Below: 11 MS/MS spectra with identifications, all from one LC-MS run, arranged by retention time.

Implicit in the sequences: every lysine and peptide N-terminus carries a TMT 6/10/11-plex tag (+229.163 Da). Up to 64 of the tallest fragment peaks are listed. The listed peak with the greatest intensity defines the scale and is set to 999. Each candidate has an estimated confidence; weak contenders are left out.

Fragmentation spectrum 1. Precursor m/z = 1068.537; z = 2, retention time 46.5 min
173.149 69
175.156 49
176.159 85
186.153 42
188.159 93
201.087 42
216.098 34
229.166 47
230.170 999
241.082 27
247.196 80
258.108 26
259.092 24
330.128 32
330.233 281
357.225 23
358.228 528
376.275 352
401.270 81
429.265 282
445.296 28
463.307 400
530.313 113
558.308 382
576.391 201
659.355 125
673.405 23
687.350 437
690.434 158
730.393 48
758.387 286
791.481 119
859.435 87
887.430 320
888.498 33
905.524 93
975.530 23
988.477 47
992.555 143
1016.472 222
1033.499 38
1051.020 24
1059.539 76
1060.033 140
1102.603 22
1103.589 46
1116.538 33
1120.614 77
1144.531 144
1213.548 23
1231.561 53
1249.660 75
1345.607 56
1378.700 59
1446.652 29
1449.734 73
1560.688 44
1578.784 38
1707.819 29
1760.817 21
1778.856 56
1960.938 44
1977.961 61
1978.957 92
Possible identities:
  QAEEAEEQSNTNLSK (0.99)
Mods: only the fixed ones; Monoisotopic mass: 2135.0748 Da; Intensity explained: 90%; Cleavages seen: 14 of 14; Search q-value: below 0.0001
Fragment matches: intact tag at 230.170, b1 at 358.228, b4 at 687.350, y2 at 463.307, b3 at 558.308, y1 at 376.275, b6 at 887.430, b5 at 758.387, b2 at 429.265, a1 at 330.233, b7 at 1016.472, y3 at 576.391, y4 at 690.434, b8 at 1144.531, y7 at 992.555, prec-NH3++ at 1060.033, a4 at 659.355, y5 at 791.481, a3 at 530.313, y6 at 905.524, a6 at 859.435, a2 at 401.270, y8 at 1120.614, prec-H2O++ at 1059.539, y9 at 1249.660, y11 at 1449.734, y10 at 1378.700, b10 at 1345.607, y14 at 1778.856, b9 at 1231.561, a5 at 730.393, a7 at 988.477, y8-NH3 at 1103.589, b12 at 1560.688, int(AE) at 201.087, y12 at 1578.784, int(QS) at 216.098, a8 at 1116.538, y6-NH3 at 888.498, int(AEE) at 330.128, b11 at 1446.652, y13 at 1707.819, y2-H2O at 445.296, int(EE-H2O) at 241.082, int(EQ) at 258.108, int(EE) at 259.092, y4-NH3 at 673.405, b9-H2O at 1213.548, y7-NH3 at 975.530, y8-H2O at 1102.603, b14 at 1760.817

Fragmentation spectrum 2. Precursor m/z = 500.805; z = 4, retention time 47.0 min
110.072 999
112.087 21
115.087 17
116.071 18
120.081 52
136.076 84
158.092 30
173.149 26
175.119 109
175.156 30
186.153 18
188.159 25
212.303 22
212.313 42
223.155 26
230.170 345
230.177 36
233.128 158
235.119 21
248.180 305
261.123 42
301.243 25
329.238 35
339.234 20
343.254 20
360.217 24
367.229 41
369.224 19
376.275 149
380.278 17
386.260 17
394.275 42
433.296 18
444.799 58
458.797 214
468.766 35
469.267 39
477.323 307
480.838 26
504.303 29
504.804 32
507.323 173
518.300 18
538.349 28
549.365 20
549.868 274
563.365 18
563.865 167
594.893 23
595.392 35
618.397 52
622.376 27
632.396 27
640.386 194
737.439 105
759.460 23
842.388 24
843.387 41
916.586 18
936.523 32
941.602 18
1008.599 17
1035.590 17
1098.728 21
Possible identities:
  VTKEPIHPYTK (0.99)
Mods: only the fixed ones; Monoisotopic mass: 1999.2075 Da; Intensity explained: 64%; Cleavages seen: 9 of 10; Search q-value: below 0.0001; Protein match: Titin (TTN, A0A5F5PKC5); Location: 17950-17960
Fragment matches: imm. H at 110.072, intact tag at 230.170, y2 at 477.323, b4++ at 458.797, y3 at 640.386, b5++ at 507.323, b6++ at 563.865, int(PY-CO) at 233.128, y1 at 376.275, y4 at 737.439, imm. Y at 136.076, b3++ at 394.275, int(PY) at 261.123, b1 at 329.238, y3-H2O at 622.376, b7++ at 632.396, a1 at 301.243, y4-H2O++ at 360.217, int(HP) at 235.119, y4++ at 369.224, b4 at 916.586

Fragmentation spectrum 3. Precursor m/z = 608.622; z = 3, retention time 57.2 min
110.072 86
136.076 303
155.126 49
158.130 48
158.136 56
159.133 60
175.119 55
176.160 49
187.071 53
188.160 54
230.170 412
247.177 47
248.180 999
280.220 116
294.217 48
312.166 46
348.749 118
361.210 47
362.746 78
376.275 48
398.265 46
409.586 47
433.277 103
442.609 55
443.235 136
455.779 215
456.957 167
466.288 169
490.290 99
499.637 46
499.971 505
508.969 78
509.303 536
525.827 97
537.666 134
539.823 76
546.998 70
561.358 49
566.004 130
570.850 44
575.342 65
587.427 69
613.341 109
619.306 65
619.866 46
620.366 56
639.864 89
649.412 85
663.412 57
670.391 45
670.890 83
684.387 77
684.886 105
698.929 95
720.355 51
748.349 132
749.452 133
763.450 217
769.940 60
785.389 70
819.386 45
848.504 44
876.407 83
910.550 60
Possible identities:
  MGSGGEAGYGDGLGGPGR (0.90)
Mods: only the fixed ones; Monoisotopic mass: 1822.8471 Da; Intensity explained: 21%; Cleavages seen: 9 of 17; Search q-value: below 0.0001
Fragment matches: intact tag at 230.170, imm. Y at 136.076, y5 at 443.235, b6 at 748.349, y7 at 613.341, b8 at 876.407, y9 at 785.389, b5 at 619.306, y1 at 175.119, a6 at 720.355, b1 at 361.210, y3-NH3 at 312.166, b7 at 819.386

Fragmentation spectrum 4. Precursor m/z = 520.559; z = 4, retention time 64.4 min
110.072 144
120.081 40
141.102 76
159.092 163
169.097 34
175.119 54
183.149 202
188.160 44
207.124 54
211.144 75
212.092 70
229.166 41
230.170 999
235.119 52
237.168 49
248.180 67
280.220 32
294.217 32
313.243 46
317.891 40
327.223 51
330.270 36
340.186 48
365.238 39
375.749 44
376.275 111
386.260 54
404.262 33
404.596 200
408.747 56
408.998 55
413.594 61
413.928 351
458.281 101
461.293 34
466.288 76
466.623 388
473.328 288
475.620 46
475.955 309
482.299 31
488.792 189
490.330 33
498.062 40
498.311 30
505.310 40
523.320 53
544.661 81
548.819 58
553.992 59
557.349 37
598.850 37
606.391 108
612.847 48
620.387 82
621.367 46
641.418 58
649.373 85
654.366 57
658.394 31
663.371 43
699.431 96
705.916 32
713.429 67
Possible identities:
  LDVTARPNQTLPAPK (0.90)
Mods: only the fixed ones; Monoisotopic mass: 2078.2254 Da; Intensity explained: 31%; Cleavages seen: 9 of 14; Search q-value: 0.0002; Protein match: Myotilin (MYOT, A0A9L0SLA5); Location: 748-762
Fragment matches: intact tag at 230.170, y2 at 473.328, y1 at 376.275, b2 at 458.281, y4 at 641.418, b8++ at 548.819, b10-H2O++ at 654.366, y2++ at 237.168, b9++ at 612.847, b10++ at 663.371, b3 at 557.349, b4 at 658.394

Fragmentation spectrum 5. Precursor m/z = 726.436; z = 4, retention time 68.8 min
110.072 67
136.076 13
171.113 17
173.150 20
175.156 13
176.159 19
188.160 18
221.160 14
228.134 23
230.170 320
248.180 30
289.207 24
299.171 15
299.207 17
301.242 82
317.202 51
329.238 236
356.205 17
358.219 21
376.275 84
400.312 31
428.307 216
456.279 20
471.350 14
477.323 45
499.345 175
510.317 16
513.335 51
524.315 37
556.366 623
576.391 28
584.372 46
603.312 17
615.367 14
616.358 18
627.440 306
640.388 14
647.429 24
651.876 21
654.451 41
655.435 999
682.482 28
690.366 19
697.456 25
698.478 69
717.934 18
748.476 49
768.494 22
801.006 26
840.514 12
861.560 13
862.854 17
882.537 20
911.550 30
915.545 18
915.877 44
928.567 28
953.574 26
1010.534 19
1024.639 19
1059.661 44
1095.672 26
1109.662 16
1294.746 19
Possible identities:
  SPFEKPSAPSKPTITAVTK (0.90)
Mods: only the fixed ones; Monoisotopic mass: 2901.7351 Da; Intensity explained: 19%; Cleavages seen: 12 of 18; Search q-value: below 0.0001; Protein match: Titin (TTN, A0A5F5PKC5); Location: 31710-31728
Fragment matches: intact tag at 230.170, y1 at 376.275, b1 at 317.202, y5 at 748.476, y2 at 477.323, y8 at 1059.661, b5++ at 524.315, y3 at 576.391, y14++ at 928.567, y11++ at 801.006, a1 at 289.207, y4 at 647.429, b8++ at 651.876, b4 at 690.366, b7++ at 616.358, y18+++ at 862.854, b11+++ at 615.367, y6 at 861.560

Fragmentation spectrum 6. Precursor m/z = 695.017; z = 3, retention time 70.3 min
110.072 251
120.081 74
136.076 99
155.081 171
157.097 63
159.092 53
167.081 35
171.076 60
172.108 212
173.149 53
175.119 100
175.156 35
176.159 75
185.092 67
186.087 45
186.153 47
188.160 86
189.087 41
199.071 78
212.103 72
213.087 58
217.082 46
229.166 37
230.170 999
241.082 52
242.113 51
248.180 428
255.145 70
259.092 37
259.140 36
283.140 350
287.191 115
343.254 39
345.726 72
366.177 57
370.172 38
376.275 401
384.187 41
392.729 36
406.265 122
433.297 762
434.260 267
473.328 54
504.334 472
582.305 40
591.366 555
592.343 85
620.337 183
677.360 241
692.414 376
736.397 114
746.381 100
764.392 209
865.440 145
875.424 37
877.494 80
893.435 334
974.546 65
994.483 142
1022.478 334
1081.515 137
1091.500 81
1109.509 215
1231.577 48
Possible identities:
  GFWGSEESPGQTSAGK (0.99)
Mods: only the fixed ones; Monoisotopic mass: 2082.0424 Da; Intensity explained: 80%; Cleavages seen: 14 of 15; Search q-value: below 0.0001
Fragment matches: intact tag at 230.170, y2 at 433.297, y4 at 591.366, y3 at 504.334, y1 at 376.275, y5 at 692.414, int(PGQ) at 283.140, b6 at 893.435, b7 at 1022.478, b2 at 434.260, b4 at 677.360, b8 at 1109.509, b5 at 764.392, b3 at 620.337, int(PG) at 155.081, a6 at 865.440, a7 at 994.483, a8 at 1081.515, a2 at 406.265, b1 at 287.191, a5 at 736.397, b5-H2O at 746.381, a3 at 592.343, b8-H2O at 1091.500, y7 at 877.494, int(SE-H2O) at 199.071, imm. F at 120.081, int(SP) at 185.092, y8 at 974.546, int(SP-CO) at 157.097, int(TS-H2O) at 171.076, imm. W at 159.092, int(EE-H2O) at 241.082, int(SPG) at 242.113, int(SE) at 217.082, int(GQ) at 186.087, int(PGQT) at 384.187, int(TS) at 189.087, int(SPGQ) at 370.172, b6-H2O at 875.424, int(EE) at 259.092, int(SP-H2O) at 167.081

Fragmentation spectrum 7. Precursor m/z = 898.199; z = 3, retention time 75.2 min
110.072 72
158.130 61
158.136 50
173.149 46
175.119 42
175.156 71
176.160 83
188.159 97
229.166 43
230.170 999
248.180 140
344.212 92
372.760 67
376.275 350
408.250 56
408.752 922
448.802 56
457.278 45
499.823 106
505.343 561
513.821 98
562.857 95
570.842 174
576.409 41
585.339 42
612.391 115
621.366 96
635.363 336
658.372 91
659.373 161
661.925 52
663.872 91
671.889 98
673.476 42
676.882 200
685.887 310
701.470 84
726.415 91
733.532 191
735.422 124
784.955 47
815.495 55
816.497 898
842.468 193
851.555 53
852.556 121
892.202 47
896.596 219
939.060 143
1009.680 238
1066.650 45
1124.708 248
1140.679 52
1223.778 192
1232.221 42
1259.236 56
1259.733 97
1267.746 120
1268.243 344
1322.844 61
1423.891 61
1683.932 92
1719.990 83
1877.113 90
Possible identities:
  NKDPLNETVVDLYKK (0.99)
Mods: only the fixed ones; Monoisotopic mass: 2691.5982 Da; Intensity explained: 75%; Cleavages seen: 14 of 14; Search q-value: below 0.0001; Protein match: Myosin-7 (MYH7, Q8MJU9); Location: 597-611
Fragment matches: intact tag at 230.170, b3++ at 408.752, b3 at 816.497, y4++ at 505.343, y1 at 376.275, b7++ at 635.363, b8++ at 685.887, y5 at 1124.708, y4 at 1009.680, y3 at 896.596, b8-H2O++ at 676.882, b11++ at 842.468, y6 at 1223.778, y2 at 733.532, b6++ at 570.842, y12++ at 939.060, b9++ at 735.422, y6++ at 612.391, b5++ at 513.821, y5++ at 562.857, b1 at 344.212, b11 at 1683.932, b9-H2O++ at 726.415, y12 at 1877.113, b2 at 701.470, y7 at 1322.844, y8 at 1423.891, y3++ at 448.802, b6 at 1140.679, y7++ at 661.925, prec-H2O+++ at 892.202, b10++ at 784.955, b4++ at 457.278, a2 at 673.476

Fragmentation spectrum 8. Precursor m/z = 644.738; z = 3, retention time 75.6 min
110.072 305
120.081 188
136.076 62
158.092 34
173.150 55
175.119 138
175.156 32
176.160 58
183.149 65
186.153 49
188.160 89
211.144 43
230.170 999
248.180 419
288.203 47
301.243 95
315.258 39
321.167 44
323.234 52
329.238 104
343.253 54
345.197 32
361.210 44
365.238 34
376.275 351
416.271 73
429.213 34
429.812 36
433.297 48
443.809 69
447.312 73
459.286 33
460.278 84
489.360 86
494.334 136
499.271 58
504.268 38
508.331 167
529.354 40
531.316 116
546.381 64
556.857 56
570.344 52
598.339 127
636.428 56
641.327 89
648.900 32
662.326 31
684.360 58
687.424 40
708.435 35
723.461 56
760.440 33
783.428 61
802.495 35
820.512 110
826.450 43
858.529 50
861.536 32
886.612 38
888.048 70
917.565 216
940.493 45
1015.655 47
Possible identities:
  VSLKEPPSFIK (0.99)
Mods: only the fixed ones; Monoisotopic mass: 1931.2064 Da; Intensity explained: 49%; Cleavages seen: 10 of 10; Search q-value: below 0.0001; Protein match: Titin (TTN, A0A5F5PKC5); Location: 4901-4911
Fragment matches: intact tag at 230.170, y1 at 376.275, y6 at 917.565, imm. F at 120.081, b5++ at 508.331, y5 at 820.512, b1 at 329.238, a1 at 301.243, y2 at 489.360, b2 at 416.271, b4++ at 443.809, y3 at 636.428, b6++ at 556.857, y4 at 723.461, b5 at 1015.655, b3 at 529.354, int(SLKE) at 687.424, b4 at 886.612, y10++ at 802.495, int(PPSF) at 429.213, y6++ at 459.286, b8++ at 648.900

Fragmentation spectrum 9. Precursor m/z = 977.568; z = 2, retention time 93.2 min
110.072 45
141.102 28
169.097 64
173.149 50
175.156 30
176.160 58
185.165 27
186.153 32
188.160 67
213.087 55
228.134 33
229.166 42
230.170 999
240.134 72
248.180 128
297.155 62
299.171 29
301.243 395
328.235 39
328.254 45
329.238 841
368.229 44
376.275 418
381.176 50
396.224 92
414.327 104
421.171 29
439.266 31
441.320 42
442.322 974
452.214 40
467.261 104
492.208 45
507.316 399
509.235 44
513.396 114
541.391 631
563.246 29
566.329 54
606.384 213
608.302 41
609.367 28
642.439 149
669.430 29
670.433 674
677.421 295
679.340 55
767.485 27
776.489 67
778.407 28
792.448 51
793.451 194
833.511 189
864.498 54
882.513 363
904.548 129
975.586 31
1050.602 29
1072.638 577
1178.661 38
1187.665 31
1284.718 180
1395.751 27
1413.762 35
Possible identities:
  VLVEPDPAAGVAVMK (0.99)
Mods: only the fixed ones; Monoisotopic mass: 1953.1375 Da; Intensity explained: 87%; Cleavages seen: 14 of 14; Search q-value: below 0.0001; Protein match: Enoyl-CoA delta isomerase 1, mitochondrial (ECI1, A0A9L0T0L9); Location: 231-245
Fragment matches: intact tag at 230.170, b2 at 442.322, b1 at 329.238, b4 at 670.433, b3 at 541.391, y9 at 1072.638, y1 at 376.275, y2 at 507.316, a1 at 301.243, b6 at 882.513, y4 at 677.421, y3 at 606.384, y6 at 833.511, y11 at 1284.718, a4 at 642.439, y7 at 904.548, a3 at 513.396, int(PAAGVA) at 467.261, a2 at 414.327, int(PAAGV) at 396.224, int(PAA) at 240.134, y5 at 776.489, int(PA) at 169.097, int(PAAG) at 297.155, int(PD) at 213.087, b6-H2O at 864.498, int(PDPA) at 381.176, int(PDPAAG) at 509.235, int(PDPAA) at 452.214, b10 at 1178.661, y12 at 1413.762, int(AGV) at 228.134, y8 at 975.586, y10 at 1187.665, b8 at 1050.602, int(AAGV) at 299.171, int(PA-CO) at 141.102, b5 at 767.485, y12-H2O at 1395.751

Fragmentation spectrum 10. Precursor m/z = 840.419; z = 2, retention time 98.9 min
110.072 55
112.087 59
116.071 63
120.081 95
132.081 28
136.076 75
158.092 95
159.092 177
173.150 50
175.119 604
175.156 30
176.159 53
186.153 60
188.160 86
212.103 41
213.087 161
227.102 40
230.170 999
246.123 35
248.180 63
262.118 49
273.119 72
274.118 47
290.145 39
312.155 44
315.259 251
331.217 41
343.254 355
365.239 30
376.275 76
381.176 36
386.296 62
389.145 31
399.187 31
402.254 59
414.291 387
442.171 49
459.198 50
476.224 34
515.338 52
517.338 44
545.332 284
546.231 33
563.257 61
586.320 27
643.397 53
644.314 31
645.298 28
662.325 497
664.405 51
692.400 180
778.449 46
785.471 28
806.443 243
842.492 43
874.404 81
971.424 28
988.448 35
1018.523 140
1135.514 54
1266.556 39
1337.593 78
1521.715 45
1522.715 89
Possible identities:
  LAMFNPDVSWDR (0.99)
Mods: only the fixed ones; Monoisotopic mass: 1678.8340 Da; Intensity explained: 82%; Cleavages seen: 10 of 11; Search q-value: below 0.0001; Protein match: Cytochrome c oxidase subunit NDUFA4 (NDUFA4, F6ZIP2); Location: 36-47
Fragment matches: intact tag at 230.170, y1 at 175.119, y5 at 662.325, b2 at 414.291, b1 at 343.254, b3 at 545.332, a1 at 315.259, b5 at 806.443, b4 at 692.400, imm. W at 159.092, int(PD) at 213.087, b7 at 1018.523, imm. F at 120.081, y1-NH3 at 158.092, y7 at 874.404, y11 at 1337.593, y2-NH3 at 273.119, a2 at 386.296, y4 at 563.257, imm. R-NH3 at 112.087, y9 at 1135.514, a4 at 664.405, y3-NH3 at 459.198, int(FN) at 262.118, int(SW) at 274.118, a5 at 778.449, int(PDV) at 312.155, a3 at 517.338, int(NP) at 212.103, y2 at 290.145, y10 at 1266.556, int(SW-CO) at 246.123, y8 at 988.448, y3 at 476.224, y4-NH3 at 546.231, int(PDVS) at 399.187, int(SWD) at 389.145, y5-H2O at 644.314, y8-NH3 at 971.424, y5-NH3 at 645.298

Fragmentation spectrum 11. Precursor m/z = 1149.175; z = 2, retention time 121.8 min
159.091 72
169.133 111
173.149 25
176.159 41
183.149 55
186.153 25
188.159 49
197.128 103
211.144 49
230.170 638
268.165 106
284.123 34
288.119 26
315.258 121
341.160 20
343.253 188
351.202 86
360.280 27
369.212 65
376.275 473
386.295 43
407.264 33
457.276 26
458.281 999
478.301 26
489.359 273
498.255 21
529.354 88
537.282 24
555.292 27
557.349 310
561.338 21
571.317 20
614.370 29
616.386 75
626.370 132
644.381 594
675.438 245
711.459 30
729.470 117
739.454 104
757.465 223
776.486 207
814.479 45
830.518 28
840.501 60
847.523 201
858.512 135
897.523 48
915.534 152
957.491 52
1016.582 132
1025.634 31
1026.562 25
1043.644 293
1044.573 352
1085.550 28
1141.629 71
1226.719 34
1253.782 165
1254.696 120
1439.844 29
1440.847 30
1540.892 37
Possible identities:
  LDVSITGEPLPVATWLK (0.99)
Mods: only the fixed ones; Monoisotopic mass: 2296.3448 Da; Intensity explained: 90%; Cleavages seen: 15 of 16; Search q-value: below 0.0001; Protein match: Myosin-binding protein C, fast-type (MYBPC2, A0A3Q2KR66); Location: 633-649
Fragment matches: b2 at 458.281, intact tag at 230.170, b4 at 644.381, y1 at 376.275, b8 at 1044.573, b3 at 557.349, y7 at 1043.644, y2 at 489.359, y3 at 675.438, b5 at 757.465, y4 at 776.486, y5 at 847.523, b1 at 343.253, y9 at 1253.782, b7 at 915.534, b6 at 858.512, a8 at 1016.582, b4-H2O at 626.370, a1 at 315.258, a5 at 729.470, int(PV-CO) at 169.133, int(PVA) at 268.165, b5-H2O at 739.454, int(PV) at 197.128, a3 at 529.354, a4 at 616.386, imm. W at 159.091, b9 at 1141.629, int(PVAT) at 369.212, b6-H2O at 840.501, int(PL-CO) at 183.149, int(PL) at 211.144, b7-H2O at 897.523, y12 at 1540.892, int(GEP) at 284.123, int(PLPV) at 407.264, y7-H2O at 1025.634, y11 M+1 at 1440.847, y11 at 1439.844, a6 at 830.518, int(PVATW) at 555.292, int(TGE) at 288.119, int(PLPVA) at 478.301, b8-H2O at 1026.562

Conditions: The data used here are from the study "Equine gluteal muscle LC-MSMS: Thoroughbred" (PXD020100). The sample under study is from Equus caballus. Snap-frozen gluteus medius lysed in RIPA with protease inhibitors, FASP trypsin digestion, TMT11 labelling, fractionation, 125 min PepMap RSLC nanoLC, Q Exactive HF-X, top-20 HCD (120k MS1, 45k MS2). Sample conditions: strain: Thoroughbred; material: gluteus medius muscle; mixed groups: 5 RER-susceptible and 5 control horses in one TMT11 multiplex. Enzymatic digestion was performed using trypsin.